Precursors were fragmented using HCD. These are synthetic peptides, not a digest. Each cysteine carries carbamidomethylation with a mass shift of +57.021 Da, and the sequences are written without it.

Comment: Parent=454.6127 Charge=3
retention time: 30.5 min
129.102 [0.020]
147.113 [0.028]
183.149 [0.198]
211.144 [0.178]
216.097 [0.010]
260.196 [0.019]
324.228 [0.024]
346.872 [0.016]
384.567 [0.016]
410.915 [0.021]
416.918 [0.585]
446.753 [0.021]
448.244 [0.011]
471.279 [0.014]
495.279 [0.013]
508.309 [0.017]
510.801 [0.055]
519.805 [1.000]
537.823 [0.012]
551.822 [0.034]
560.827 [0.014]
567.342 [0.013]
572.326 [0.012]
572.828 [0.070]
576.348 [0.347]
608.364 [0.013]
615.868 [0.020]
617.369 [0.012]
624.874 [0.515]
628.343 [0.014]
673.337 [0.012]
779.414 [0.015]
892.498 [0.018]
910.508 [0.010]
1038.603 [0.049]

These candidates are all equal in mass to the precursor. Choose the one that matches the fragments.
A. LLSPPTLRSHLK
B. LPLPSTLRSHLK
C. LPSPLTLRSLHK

B, peptide LPLPSTLRSHLK. A count of matched b and y ions gives 6 for A, 12 for B and 6 for C.

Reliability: 99%
Peak assignments: 129.10 is y1-18, 147.11 is y1, 183.15 is a2, 211.14 is b2, 260.20 is y2, 324.23 is b3, 346.87 is y9^3, 384.57 is y10^3, 416.92 is y11^3, 471.28 is y8^2, 508.31 is b5, 510.80 is y9-18^2, 519.81 is y9^2, 551.82 is b10^2, 567.34 is y10-18^2, 576.35 is y10^2, 608.36 is b11^2, 615.87 is y11-18^2, 624.87 is y11^2, 1038.60 is y9